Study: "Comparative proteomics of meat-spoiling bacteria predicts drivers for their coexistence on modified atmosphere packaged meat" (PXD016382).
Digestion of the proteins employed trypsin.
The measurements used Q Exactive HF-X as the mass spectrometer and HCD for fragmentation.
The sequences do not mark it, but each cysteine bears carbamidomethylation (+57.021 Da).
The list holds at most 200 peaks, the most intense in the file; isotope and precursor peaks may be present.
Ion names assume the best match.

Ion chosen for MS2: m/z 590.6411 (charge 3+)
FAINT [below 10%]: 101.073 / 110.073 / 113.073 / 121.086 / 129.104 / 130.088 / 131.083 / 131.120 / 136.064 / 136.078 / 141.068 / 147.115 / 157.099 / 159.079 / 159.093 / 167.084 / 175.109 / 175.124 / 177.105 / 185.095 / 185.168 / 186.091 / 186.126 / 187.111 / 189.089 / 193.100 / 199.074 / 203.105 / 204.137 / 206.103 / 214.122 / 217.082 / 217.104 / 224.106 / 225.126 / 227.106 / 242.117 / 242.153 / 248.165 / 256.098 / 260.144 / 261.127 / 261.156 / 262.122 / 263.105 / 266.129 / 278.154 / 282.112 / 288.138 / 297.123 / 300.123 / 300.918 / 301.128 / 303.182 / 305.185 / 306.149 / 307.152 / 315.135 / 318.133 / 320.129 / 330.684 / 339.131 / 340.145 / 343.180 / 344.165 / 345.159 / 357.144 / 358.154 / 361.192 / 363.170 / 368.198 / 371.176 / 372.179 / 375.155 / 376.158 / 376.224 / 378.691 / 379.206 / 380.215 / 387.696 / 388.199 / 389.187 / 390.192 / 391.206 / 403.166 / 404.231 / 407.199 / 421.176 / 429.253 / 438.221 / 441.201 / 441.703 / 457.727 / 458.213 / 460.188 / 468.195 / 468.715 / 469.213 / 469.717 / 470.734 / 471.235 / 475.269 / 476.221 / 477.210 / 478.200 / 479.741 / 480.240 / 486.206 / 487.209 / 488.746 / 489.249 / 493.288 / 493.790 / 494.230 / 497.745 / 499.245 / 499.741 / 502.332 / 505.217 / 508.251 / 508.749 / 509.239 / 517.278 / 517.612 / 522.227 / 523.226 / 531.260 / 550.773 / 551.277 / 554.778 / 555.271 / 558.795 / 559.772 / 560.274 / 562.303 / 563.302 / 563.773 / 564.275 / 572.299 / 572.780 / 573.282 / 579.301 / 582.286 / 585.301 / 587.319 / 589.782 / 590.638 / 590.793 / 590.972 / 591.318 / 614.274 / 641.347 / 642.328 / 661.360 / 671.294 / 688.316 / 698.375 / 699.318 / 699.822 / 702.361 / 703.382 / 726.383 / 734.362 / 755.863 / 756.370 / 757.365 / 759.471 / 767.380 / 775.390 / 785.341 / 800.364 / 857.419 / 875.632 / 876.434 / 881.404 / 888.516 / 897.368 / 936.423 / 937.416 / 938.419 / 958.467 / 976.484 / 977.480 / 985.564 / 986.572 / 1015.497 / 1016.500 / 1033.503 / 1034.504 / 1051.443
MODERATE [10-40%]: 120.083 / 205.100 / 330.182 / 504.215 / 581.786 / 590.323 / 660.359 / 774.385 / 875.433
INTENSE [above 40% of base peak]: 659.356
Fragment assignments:
y1: 147.115
y4: 502.332
y6: 759.471
y7: 888.516
y8: 985.564
y8++: 493.288
y13+++: 517.278
b3: 358.154
b4: 486.206
b5: 614.274
b6: 671.294
b7: 785.341
b12++: 699.318
b13++: 755.863
y1-H2O: 129.104
y1-NH3: 130.088
y12-NH3++: 698.375
b3-H2O: 340.145
a2: 193.100
precursor+++: 590.638
Q immonium: 101.073
H immonium: 110.073
Y immonium: 136.078
b4 13C: 487.209
y8++ 13C: 493.790
y13+++ 13C: 517.612
precursor+++ 13C: 590.972
b12++ 13C: 699.822
b13++ 13C: 756.370
y8 13C: 986.572
Possible identities: {"GYHQQGNPEEKEIIK": "high"}
Theoretical neutral mass: 1768.8744 Da; Error: +15.3 ppm; Explained intensity: 7%; Bond coverage: 12 of 14; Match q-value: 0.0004; Protein: 4-hydroxy-tetrahydrodipicolinate reductase (dapB, A0AAW9JVA2); Residues whose order the peaks leave open: G1-Y2, E10-K11
Apparently also in the isolation window: FGTTDPSATQR (2+, m/z 590.79): b2 205.100, y2 303.182, b3 306.149, y3 404.231, b4 407.199, y4 475.269, b5 522.227, y5 562.303, y6 659.356, y7 774.385, y8 875.433, y9 976.484, y10 1033.503